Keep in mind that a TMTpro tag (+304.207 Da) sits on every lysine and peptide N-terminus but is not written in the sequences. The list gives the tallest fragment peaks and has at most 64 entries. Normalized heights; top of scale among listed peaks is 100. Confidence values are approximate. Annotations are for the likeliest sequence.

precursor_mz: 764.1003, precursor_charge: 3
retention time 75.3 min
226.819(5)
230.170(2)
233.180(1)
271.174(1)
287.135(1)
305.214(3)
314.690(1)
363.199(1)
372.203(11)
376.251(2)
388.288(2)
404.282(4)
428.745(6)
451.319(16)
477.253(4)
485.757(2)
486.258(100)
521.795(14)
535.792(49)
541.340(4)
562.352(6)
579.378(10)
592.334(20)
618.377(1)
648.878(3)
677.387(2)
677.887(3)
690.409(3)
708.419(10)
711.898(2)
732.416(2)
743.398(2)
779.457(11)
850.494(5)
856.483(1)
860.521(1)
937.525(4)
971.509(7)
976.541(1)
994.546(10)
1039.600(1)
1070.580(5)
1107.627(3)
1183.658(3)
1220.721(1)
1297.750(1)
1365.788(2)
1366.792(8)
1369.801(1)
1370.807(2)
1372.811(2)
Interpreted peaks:
y1 +K 451.32
y2 +Q 579.38
y3 +E 708.42
y4 +A 779.46
y5 +A 850.49
y6 +S 937.53
y7 +G 994.55
y8 +L 1107.63
y9 +L 1220.72
b1 +V 404.28
b2 +H 541.34
b2²⁺ 271.17
b3²⁺ +S 314.69
b4 +D 743.40
b4²⁺ 372.20
b5 +L 856.48
b5²⁺ 428.75
b6 +D 971.51
b6²⁺ 486.26
b7 +V 1070.58
b7²⁺ 535.79
b8 +L 1183.66
b8²⁺ 592.33
b9²⁺ +L 648.88
b10²⁺ +G 677.39
y2-NH3 562.35
y3-H2O 690.41
y7-H2O 976.54
b4-H2O²⁺ 363.20
b6-H2O²⁺ 477.25
b11-H2O²⁺ 711.90
int. GSAA 287.14
tag ion 305.21
b10²⁺ isotope 677.89
Suggested sequence: VHSDLDVLLGSAAEQK - near certain
PTMs: only the fixed ones
Chemical formula: C88[13C]14H170N22[15N]4O32
Precursor mass error: -1.5 ppm
Matched intensity: 86%
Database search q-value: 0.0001
Species: Bdellovibrio bacteriovorus
Observed mass: 2289.279 Da

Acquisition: The sample was sourced from Bdellovibrio bacteriovorus HD100. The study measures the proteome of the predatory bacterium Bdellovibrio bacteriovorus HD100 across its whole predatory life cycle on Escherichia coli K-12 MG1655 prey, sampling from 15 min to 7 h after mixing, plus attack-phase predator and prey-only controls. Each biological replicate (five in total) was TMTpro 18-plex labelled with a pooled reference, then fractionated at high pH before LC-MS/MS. Sample conditions: strain: HD100 and K-12 MG1655; material: cell pellet; genotype: wild type; medium: Ca/HEPES buffer. The digest was prepared with trypsin. Mass spectrometer used: Orbitrap Fusion Lumos.